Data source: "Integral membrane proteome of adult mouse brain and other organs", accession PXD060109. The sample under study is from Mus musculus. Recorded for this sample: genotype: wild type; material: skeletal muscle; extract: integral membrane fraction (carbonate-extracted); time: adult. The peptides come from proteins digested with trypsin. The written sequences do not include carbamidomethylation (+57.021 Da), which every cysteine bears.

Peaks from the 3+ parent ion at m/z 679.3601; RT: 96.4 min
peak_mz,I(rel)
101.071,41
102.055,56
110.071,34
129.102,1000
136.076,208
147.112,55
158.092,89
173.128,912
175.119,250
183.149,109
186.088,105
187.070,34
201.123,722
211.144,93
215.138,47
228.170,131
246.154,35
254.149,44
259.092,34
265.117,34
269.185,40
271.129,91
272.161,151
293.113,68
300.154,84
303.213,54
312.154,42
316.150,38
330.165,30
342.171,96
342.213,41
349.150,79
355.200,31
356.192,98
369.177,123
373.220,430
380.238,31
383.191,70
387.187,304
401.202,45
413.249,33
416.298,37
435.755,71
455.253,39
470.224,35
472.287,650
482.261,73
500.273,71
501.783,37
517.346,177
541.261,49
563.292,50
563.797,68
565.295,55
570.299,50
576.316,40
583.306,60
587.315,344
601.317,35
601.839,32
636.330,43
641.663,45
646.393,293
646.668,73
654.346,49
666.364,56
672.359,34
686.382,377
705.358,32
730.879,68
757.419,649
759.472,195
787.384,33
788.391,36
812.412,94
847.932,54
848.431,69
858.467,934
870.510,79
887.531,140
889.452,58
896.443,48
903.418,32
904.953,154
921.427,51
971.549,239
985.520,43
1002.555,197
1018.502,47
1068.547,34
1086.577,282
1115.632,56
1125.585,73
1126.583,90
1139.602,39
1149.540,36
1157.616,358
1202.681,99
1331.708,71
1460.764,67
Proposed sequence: VKNAYEESLDQLETLKR
ID confidence: almost certain
Mods: none
Chemical formula: C88H146N24O31
Calculated mass: 2035.0586 Da
Bond coverage: 15 of 16
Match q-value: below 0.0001
Source protein: Myosin-4 (Myh4, Q5SX39)
Protein positions: 1488-1504
Species: Mus musculus
Peak assignments: immonium Q 101.071 | immonium E 102.055 | immonium Y 136.076 | y1-NH3 158.092 | y1 175.119 | b2-NH3 211.144 | b2 228.170 | y2 303.213 | internal ESL-H2O 312.154 | internal SLD 316.150 | internal ESL 330.165 | b3 342.213 | internal NAY 349.150 | y6^2 380.238 | b4 413.249 | y3 416.298 | y7-NH3^2 435.755 | y8^2 501.783 | y4 517.346 | b5 576.316 | y10^2 601.839 | y5 646.393 | y11^2 666.364 | b6 705.358 | y12^2 730.879 | y6 759.472 | y13^2 812.412 | y14^2 847.932 | y14^2 M+1 848.431 | y7-NH3 870.510 | y7 887.531 | y15-NH3^2 896.443 | b8-H2O 903.418 | y15^2 904.953 | b8 921.427 | y8-NH3 985.520 | y8 1002.555 | y9 1115.632 | b10 1149.540 | y10 1202.681 | y11 1331.708 | y12 1460.764
Probable co-eluting peptide: SLADLTAVDVPTR (2+, m/z 679.37): b2 201.123 | b3 272.161 | y3 373.220 | b4 387.187 | y4 472.287 | b5 500.273 | y5 587.315 | b6 601.317 | b7 672.359 | y6 686.382 | y7 757.419 | y8 858.467 | y9 971.549 | y10 1086.577 | y11 1157.616